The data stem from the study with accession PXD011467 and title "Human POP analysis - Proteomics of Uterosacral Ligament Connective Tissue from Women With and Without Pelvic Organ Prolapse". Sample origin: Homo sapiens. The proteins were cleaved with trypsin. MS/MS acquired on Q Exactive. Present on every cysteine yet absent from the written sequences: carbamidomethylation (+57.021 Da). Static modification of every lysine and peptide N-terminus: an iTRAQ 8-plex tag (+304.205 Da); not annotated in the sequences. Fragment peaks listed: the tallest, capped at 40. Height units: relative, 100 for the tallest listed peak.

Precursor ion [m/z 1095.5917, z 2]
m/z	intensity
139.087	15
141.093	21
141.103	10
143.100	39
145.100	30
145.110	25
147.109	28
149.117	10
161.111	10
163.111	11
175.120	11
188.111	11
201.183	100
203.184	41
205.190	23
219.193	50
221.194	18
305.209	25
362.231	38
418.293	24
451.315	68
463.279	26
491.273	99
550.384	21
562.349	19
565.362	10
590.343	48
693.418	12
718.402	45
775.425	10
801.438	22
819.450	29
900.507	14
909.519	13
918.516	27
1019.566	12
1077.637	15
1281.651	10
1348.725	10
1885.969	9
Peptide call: GEVQTVTFDTEEVK
How sure: 0.99
Mods: only the fixed ones
Elemental formula: C82[13C]14H156N22[15N]2O33
Theoretical neutral mass: 2189.1677 Da
From protein: Collagen alpha-1(XII) chain (COL12A1, Q99715)
Stretches of unproven order: F8-D9, T10-E12
Peak annotations: 491.273 (b2); 451.315 (y1); 590.343 (b3); 718.402 (b4); 362.231 (b1); 819.450 (b5); 918.516 (b6); 463.279 (a2); 305.209 (intact tag); 801.438 (b5-18); 550.384 (y2); 562.349 (a3); 900.507 (b6-18); 909.519 (y5); 1019.566 (b7); 1281.651 (b9)